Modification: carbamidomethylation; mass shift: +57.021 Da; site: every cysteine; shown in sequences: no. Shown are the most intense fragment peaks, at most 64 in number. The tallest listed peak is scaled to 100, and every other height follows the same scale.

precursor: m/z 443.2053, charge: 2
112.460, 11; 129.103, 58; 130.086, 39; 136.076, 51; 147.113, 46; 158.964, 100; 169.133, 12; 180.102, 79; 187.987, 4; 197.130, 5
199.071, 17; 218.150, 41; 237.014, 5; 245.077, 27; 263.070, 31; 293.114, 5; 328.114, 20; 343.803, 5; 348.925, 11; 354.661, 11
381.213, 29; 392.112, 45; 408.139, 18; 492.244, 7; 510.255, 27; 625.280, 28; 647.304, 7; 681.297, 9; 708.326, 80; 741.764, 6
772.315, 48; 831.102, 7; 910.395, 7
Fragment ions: y1 = 147.113, y2 = 218.150, y3 = 381.213, y4 = 510.255, y5 = 625.280, y6 = 772.315, y1-H2O = 129.103, y1-NH3 = 130.086, y4-H2O = 492.244, b2-CH4SO = 197.130, int. M[+15.9949]DE = 392.112, int. DEY = 408.139, immonium Y = 136.076
Hits:
1) IM[+15.9949]DEYAK (confidence 0.99)
Modifications: oxidation on M2
Precursor mass error: +1.2 ppm
Share of listed intensity explained: 49%
Precursor neutral mass: 884.396 Da

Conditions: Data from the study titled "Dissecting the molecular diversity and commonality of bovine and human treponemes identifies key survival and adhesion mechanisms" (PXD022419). Sample conditions: organism: Treponema pedis; material: cell pellet. The protein sample was treated with trypsin for digestion. These spectra were measured on Q Exactive.